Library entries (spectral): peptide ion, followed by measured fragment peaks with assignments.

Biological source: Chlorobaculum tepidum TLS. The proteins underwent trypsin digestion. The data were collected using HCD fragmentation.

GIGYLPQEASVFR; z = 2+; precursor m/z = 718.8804
193.097 7 int. GY-CO
211.180 2
221.092 5 int. GY
226.118 4 int. PQ
228.134 8 b3
249.160 4 int. YL-CO
261.160 3
268.166 3
277.155 3 int. YL
289.155 8
296.197 2
334.176 3 int. IGY
346.176 2 y6-NH3^2+
355.162 3 int. PQE
363.203 11 a4
391.198 10 b4
400.256 3
402.239 3
425.130 2
426.198 3 int. PQEA
431.265 2
458.730 2 y8-NH3^2+
459.261 2
467.243 12 y8^2+
476.287 6
508.287 2 y4
579.325 6 y5
708.368 7 y6
800.415 2
836.426 5 y7
915.469 2 y8-H2O
916.454 2 y8-NH3
933.478 100 y8
969.454 5
970.456 6
1033.451 2
1034.454 4
1046.563 16 y9
1209.625 2 y10
1266.647 9 y11
Probability correct: 0.99